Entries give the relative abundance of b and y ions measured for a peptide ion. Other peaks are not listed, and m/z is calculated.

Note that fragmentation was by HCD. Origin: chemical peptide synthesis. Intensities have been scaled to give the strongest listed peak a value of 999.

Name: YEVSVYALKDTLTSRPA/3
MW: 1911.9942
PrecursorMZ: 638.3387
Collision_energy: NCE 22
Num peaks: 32
187.11 27 y2
266.15 9 y5^2+
293.11 476 b2
322.69 11 y6^2+
343.21 5 y3
392.18 92 b3
430.24 41 y4
479.21 27 b4
494.77 36 y9^2+
527.28 5 b9^2+
531.29 156 y5
551.32 26 y10^2+
578.28 24 b5
584.80 15 b10^2+
586.84 55 y11^2+
635.32 50 b11^2+
644.37 36 y6
668.37 260 y12^2+
691.86 43 b12^2+
717.90 116 y13^2+
742.39 12 b13^2+
745.42 18 y7
761.42 524 y14^2+
810.95 999 y15^2+
812.38 7 b7
860.45 35 y8
863.95 23 b15^2+
875.47 155 y16^2+
925.47 8 b8
988.54 8 y9
1168.59 6 b10
1269.64 16 b11

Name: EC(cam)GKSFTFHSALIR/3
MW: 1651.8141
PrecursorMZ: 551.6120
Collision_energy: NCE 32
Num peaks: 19
175.12 249 y1
288.20 45 y2
290.08 57 b2
348.71 337 y6^2+
401.29 79 y3
422.25 53 y7^2+
472.32 252 y4
472.77 85 y8^2+
559.36 999 y5
589.82 186 y10^2+
591.26 18 b10^2+
653.87 54 y11^2+
682.38 211 y12^2+
696.42 364 y6
762.39 43 y13^2+
843.48 127 y7
944.53 93 y8
1091.60 35 y9
1178.63 61 y10

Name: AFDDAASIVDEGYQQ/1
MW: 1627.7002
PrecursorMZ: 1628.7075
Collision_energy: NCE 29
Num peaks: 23
147.08 69 y1
219.11 52 b2
275.14 756 y2
334.14 130 b3
438.20 228 y3
449.17 470 b4
495.22 237 y4
520.20 727 b5
591.24 933 b6
624.26 335 y5
678.27 999 b7
739.29 375 y6
791.36 685 b8
838.36 784 y7
890.43 519 b9
951.44 198 y8
1005.45 378 b10
1038.47 180 y9
1109.51 64 y10
1134.49 280 b11
1191.52 233 b12
1354.58 161 b13
1482.64 109 b14

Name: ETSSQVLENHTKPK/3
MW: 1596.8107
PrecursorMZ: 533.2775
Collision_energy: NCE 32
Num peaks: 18
147.11 168 y1
231.10 67 b2
244.17 999 y2
362.71 38 y6^2+
372.26 69 y3
427.23 96 y7^2+
473.31 58 y4
483.77 394 y8^2+
533.22 67 b5
533.31 457 y9^2+
597.34 124 y10^2+
610.37 42 y5
640.85 195 y11^2+
684.37 311 y12^2+
724.41 80 y6
734.89 37 y13^2+
853.45 104 y7
966.54 100 y8

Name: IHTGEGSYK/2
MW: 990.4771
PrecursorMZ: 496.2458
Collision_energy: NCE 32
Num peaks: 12
147.11 225 y1
251.15 745 b2
310.18 112 y2
352.20 59 b3
397.21 22 y3
439.70 839 y8^2+
454.23 105 y4
583.27 59 y5
640.29 243 y6
682.32 27 b7
741.34 999 y7
878.40 84 y8

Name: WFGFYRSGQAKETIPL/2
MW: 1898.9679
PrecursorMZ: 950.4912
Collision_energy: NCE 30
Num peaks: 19
229.15 999 y2
334.15 120 b2
342.24 53 y3
391.18 72 b3
538.24 17 b4
664.83 59 b11^2+
700.42 13 y6
729.35 171 b12^2+
779.88 322 b13^2+
836.42 306 b14^2+
857.41 44 b6
884.94 25 b15^2+
1001.46 28 b8
1129.52 76 b9
1200.56 138 b10
1328.65 61 b11
1457.70 49 b12
1558.74 31 b13
1671.83 120 b14

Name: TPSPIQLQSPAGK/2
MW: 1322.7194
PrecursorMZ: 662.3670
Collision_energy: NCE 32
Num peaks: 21
147.11 443 y1
199.11 999 b2
204.13 456 y2
275.17 91 y3
286.14 375 b3
372.22 499 y4
383.19 87 b4
459.26 387 y5
496.28 103 b5
519.80 717 y10^2+
563.32 355 y11^2+
587.31 252 y6
611.84 328 y12^2+
624.34 101 b6
700.40 426 y7
737.42 97 b7
828.46 425 y8
865.48 144 b8
941.54 176 y9
1038.59 538 y10
1125.63 321 y11

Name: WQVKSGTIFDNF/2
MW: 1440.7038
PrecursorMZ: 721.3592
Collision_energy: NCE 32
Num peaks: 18
166.09 465 y1
280.13 393 y2
315.15 999 b2
394.21 39 b7^2+
395.16 71 y3
414.21 315 b3
542.22 62 y4
542.31 62 b4
581.80 67 b10^2+
629.34 113 b5
787.41 241 b7
900.49 359 b8
1028.50 164 y9
1047.56 109 b9
1127.57 357 y10
1162.59 273 b10
1255.63 57 y11
1276.63 52 b11

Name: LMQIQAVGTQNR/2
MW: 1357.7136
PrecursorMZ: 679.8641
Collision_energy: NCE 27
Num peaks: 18
175.12 66 y1
245.13 160 b2
289.16 55 y2
373.19 777 b3
417.22 63 y3
486.27 160 b4
518.27 147 y4
557.80 136 y10^2+
575.29 902 y5
614.33 101 b5
623.32 40 y11^2+
674.36 508 y6
685.37 125 b6
745.40 713 y7
784.44 86 b7
873.45 999 y8
986.54 496 y9
1114.60 235 y10

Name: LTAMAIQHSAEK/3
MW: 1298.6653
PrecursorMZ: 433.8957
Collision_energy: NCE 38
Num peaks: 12
147.11 646 y1
215.14 310 b2
276.16 126 y2
347.19 160 y3
406.72 113 y7^2+
434.22 999 y4
442.24 208 y8^2+
571.28 644 y5
699.34 376 y6
812.43 265 y7
883.46 396 y8
1014.50 140 y9

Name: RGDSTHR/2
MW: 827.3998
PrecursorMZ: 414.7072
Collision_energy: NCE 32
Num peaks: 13
175.12 999 y1
214.13 15 b2
312.18 82 y2
327.65 102 b6^2+
329.16 379 b3
336.66 71 y6^2+
413.23 45 y3
416.19 49 b4
500.26 348 y4
517.24 259 b5
615.28 75 y5
654.30 420 b6
672.31 366 y6

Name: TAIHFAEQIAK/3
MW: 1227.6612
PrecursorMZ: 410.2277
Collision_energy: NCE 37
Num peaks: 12
147.11 999 y1
173.09 236 b2
218.15 758 y2
331.23 237 y3
423.24 161 b4
459.29 85 y4
472.25 384 y8^2+
570.30 146 b5
588.34 210 y5
641.34 159 b6
659.37 355 y6
806.44 460 y7